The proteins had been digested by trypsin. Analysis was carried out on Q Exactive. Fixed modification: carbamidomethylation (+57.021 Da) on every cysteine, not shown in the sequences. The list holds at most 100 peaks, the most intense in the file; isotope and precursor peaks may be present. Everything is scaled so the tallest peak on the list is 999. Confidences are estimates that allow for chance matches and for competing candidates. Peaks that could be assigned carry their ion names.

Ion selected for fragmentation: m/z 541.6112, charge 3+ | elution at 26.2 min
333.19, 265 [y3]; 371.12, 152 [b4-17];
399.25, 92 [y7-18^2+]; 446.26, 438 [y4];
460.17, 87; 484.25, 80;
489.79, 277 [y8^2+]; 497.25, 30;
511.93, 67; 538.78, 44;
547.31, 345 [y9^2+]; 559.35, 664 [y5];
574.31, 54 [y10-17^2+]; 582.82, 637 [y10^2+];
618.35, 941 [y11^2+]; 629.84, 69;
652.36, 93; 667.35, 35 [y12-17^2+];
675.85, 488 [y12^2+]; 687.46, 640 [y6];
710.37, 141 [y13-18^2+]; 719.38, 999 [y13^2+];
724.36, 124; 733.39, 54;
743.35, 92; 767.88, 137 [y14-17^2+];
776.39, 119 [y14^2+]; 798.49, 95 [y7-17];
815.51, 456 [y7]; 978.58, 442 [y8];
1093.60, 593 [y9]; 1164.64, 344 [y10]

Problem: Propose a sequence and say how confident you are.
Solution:
1) ANSDAADYQKLLASR, very high